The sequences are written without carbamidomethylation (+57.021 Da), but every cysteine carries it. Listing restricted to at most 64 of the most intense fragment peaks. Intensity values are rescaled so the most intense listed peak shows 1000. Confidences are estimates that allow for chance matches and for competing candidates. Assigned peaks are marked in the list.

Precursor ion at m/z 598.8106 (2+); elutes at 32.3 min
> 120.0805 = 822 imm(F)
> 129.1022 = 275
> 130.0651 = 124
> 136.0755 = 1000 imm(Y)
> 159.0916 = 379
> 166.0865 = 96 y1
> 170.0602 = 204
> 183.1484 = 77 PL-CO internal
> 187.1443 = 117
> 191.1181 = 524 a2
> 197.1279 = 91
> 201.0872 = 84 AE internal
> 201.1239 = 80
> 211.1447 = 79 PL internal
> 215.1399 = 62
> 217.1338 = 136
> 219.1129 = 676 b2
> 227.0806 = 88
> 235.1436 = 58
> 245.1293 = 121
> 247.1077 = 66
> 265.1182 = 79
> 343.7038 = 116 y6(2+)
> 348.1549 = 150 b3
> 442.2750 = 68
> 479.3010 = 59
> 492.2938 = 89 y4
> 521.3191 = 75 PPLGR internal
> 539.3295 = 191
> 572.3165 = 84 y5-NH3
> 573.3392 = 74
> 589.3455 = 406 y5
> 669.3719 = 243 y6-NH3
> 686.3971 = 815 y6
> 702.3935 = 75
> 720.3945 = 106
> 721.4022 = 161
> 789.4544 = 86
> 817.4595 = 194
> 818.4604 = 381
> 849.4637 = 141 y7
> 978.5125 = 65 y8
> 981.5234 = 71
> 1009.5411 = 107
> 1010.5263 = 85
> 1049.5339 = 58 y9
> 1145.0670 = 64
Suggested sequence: FAEYPPLGRF [99%]
PTMs: none
Error: +3.4 ppm
Explained intensity: 61%
Order not shown by the fragments: L7-R9

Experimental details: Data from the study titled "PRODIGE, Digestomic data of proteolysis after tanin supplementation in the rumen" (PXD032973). The material is from Medicago x varia. Enzyme field: none; sample not digested.